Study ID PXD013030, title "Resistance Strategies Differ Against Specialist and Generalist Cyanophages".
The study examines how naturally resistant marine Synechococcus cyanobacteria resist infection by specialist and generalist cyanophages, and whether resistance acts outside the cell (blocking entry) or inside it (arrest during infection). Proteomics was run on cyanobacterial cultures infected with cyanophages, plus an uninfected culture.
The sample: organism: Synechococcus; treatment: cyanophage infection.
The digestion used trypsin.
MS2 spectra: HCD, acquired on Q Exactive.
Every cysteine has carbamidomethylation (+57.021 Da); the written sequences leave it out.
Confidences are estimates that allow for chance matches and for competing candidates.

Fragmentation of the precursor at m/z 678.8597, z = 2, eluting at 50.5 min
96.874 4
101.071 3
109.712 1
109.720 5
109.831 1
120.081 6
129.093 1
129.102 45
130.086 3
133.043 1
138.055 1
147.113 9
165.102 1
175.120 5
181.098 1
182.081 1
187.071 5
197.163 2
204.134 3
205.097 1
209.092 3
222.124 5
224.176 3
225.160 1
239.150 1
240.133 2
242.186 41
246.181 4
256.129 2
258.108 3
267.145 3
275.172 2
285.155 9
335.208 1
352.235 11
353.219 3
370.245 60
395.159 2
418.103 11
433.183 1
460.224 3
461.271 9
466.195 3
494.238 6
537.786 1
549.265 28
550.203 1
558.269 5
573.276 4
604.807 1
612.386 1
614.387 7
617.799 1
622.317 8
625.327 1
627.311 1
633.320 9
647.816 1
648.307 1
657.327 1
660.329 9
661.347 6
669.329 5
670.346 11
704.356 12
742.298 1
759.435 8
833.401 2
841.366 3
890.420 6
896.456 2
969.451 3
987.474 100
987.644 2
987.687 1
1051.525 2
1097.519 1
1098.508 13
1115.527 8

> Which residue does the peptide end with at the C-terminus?
Lysine, K.

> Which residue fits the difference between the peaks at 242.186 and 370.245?
The spacing comes out at 128.059. That corresponds to glutamine (Q), residue mass 128.059.

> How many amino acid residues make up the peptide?
13 amino acid residues.

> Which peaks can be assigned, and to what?
y1 147.113 | y2 246.181 | y4 461.271 | y6 633.320 | y7 704.356 | y8 833.401 | y9 890.420 | y10 987.474 | y10^2 494.238 | y11 1115.527 | y11^2 558.269 | y12^2 622.317 | b2 242.186 | b3 370.245 | y1-H2O 129.102 | y1-NH3 130.086 | y11-H2O 1097.519 | y11-NH3 1098.508 | y11-H2O^2 549.265 | b2-H2O 224.176 | b2-NH3 225.160 | b3-H2O 352.235 | b3-NH3 353.219 | p-NH3^2 670.346 | internal GE 187.071 | internal GEA 258.108 | imm. Q 101.071

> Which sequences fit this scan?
{"LKQPGEAGDSQVK": 0.99}